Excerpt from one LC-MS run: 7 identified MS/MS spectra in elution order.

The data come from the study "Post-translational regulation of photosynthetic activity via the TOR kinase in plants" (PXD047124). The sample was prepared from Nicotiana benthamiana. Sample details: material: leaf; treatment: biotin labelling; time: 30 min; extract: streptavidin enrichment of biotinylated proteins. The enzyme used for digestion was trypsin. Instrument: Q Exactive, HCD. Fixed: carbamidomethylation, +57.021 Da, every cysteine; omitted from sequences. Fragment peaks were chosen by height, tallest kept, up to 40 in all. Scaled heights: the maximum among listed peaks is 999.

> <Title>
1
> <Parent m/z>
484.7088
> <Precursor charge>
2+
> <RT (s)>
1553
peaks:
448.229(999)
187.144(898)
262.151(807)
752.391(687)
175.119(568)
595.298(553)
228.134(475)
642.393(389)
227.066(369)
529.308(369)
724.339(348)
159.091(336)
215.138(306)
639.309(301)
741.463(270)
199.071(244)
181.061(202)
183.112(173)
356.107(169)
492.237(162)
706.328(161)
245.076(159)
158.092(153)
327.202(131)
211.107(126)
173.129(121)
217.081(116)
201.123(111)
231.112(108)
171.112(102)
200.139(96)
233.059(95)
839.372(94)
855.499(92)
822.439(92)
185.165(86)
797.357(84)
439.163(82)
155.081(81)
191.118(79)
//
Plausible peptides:
1. EDEFWSR: confident
What each peak is:
- 158.092: y1-NH3
- 159.091: imm W
- 175.119: y1
- 217.081: a2
- 227.066: b2-H2O
- 245.076: b2
- 262.151: y2
- 356.107: b3-H2O
- 448.229: y3
- 595.298: y4
- 706.328: y5-H2O
- 724.339: y5
- 839.372: y6

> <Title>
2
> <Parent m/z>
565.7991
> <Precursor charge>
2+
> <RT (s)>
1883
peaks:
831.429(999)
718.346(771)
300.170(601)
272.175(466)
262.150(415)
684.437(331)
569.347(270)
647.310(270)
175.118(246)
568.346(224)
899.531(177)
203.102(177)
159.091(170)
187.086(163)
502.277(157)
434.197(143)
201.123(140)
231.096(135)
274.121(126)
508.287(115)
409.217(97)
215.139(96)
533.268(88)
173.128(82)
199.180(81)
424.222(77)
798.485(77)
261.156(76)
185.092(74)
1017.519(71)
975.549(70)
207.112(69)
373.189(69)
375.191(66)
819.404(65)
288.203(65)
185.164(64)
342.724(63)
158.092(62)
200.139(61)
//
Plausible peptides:
1. LWIANVGDSR: confident
What each peak is:
- 158.092: y1-NH3
- 159.091: imm W
- 175.118: y1
- 262.150: y2
- 272.175: a2
- 300.170: b2
- 434.197: y4
- 533.268: y5
- 647.310: y6
- 718.346: y7
- 831.429: y8

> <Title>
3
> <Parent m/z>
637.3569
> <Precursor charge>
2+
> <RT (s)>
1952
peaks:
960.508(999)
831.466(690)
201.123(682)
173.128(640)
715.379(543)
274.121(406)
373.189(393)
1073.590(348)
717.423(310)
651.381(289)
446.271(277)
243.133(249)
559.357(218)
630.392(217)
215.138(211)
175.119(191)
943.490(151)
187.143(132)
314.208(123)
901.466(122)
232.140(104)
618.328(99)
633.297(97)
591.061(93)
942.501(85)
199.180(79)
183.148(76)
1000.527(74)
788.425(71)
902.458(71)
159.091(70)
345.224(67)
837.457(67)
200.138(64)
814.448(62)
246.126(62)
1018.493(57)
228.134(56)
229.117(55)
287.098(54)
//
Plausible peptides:
1. SLIENSAITLGR: confident
What each peak is:
- 173.128: a2
- 175.119: y1
- 187.143: IT-CO internal
- 201.123: b2
- 215.138: IT internal
- 232.140: y2
- 243.133: IE internal
- 314.208: b3
- 345.224: y3
- 446.271: y4
- 559.357: y5
- 630.392: y6
- 717.423: y7
- 831.466: y8
- 942.501: y9-H2O
- 943.490: y9-NH3
- 960.508: y9
- 1073.590: y10

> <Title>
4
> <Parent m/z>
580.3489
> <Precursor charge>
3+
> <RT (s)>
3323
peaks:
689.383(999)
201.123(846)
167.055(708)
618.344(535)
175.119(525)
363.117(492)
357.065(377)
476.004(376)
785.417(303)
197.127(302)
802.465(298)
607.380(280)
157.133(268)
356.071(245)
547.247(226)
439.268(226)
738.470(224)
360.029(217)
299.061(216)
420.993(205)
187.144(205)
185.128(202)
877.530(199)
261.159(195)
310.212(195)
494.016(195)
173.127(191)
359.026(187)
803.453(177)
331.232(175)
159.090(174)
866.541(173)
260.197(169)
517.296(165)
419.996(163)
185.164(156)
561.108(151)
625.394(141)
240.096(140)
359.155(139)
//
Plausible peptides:
1. IPVITTIAGALATADAIK: confident
What each peak is:
- 260.197: y2
- 310.212: b3
- 331.232: y3
- 359.155: ATAD internal
- 517.296: y5
- 607.380: b6-H2O
- 618.344: y6
- 625.394: b6
- 689.383: y7
- 738.470: b7
- 802.465: y8
- 866.541: b9

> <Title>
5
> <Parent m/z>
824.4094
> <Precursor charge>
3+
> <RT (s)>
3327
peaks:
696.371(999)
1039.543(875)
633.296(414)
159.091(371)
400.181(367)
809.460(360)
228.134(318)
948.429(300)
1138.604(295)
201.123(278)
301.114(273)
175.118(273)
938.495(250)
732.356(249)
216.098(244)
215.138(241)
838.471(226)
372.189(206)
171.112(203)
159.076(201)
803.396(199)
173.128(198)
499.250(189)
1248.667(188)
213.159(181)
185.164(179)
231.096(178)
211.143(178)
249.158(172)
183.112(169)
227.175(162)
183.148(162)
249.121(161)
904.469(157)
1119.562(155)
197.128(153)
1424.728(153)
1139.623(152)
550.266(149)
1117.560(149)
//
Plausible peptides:
1. GDAGVVACAFVASQVTELPFFASK: fairly confident
What each peak is:
- 159.076: AS internal
- 171.112: VA internal
- 173.128: VT-CO internal
- 183.112: VT-H2O internal
- 183.148: LP-CO internal
- 201.123: VT internal
- 211.143: LP internal
- 216.098: a3
- 228.134: QV internal
- 231.096: TE internal
- 301.114: b4
- 372.189: a5
- 400.181: b5
- 499.250: b6
- 550.266: PFFAS internal
- 696.371: y6
- 809.460: y7
- 938.495: y8
- 948.429: b10
- 1039.543: y9
- 1138.604: y10
- 1248.667: y11-H2O
- 1424.728: y13

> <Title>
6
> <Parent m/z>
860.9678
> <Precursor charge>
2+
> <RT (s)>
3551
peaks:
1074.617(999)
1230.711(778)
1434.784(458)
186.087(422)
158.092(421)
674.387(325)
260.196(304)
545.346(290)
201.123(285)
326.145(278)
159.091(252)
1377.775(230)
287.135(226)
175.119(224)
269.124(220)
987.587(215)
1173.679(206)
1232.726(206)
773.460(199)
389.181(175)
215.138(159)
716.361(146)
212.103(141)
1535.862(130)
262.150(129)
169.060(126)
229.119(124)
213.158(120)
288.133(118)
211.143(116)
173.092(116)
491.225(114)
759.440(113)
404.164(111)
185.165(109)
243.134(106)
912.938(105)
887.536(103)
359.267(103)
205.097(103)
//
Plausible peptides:
1. NATGFGVSTLVEWVLK: confident
What each peak is:
- 158.092: a2
- 159.091: imm W
- 169.060: b2-NH3
- 173.092: AT internal
- 185.165: LV-CO internal
- 186.087: b2
- 201.123: VE-CO internal
- 205.097: GF internal
- 213.158: LV internal
- 215.138: TL internal
- 229.119: VE internal
- 260.196: y2
- 269.124: b3-H2O
- 287.135: b3
- 326.145: b4-H2O
- 359.267: y3
- 491.225: b5
- 545.346: y4
- 674.387: y5
- 773.460: y6
- 987.587: y8
- 1074.617: y9
- 1173.679: y10
- 1230.711: y11
- 1377.775: y12
- 1434.784: y13
- 1535.862: y14

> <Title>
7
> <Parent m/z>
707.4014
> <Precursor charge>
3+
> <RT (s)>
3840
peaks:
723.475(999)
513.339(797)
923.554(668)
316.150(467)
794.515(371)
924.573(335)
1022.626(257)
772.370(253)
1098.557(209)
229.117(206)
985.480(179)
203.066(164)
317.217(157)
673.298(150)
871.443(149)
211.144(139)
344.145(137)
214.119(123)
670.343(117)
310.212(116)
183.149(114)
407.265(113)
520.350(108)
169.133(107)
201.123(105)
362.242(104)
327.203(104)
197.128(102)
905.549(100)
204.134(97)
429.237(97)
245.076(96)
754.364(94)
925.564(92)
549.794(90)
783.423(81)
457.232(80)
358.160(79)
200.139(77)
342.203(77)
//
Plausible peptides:
1. SDLLDEVVNLVEAPLPVLGK: confident
What each peak is:
- 169.133: PV-CO internal
- 183.149: PL-CO internal
- 197.128: PV internal
- 201.123: DL-CO internal
- 203.066: b2
- 204.134: y2
- 211.144: PL internal
- 214.119: VN internal
- 229.117: DL internal
- 245.076: DE internal
- 310.212: LPV internal
- 316.150: b3
- 317.217: y3
- 327.203: VNL internal
- 342.203: DLL internal
- 344.145: DEV internal
- 358.160: LDE internal
- 362.242: y7^2
- 407.265: PLPV internal
- 429.237: b4
- 457.232: DLLD internal
- 513.339: y5
- 520.350: PLPVL internal
- 673.298: b6
- 723.475: y7
- 754.364: b7-H2O
- 772.370: b7
- 794.515: y8
- 871.443: b8
- 905.549: y9-H2O
- 923.554: y9
- 985.480: b9
- 1022.626: y10
- 1098.557: b10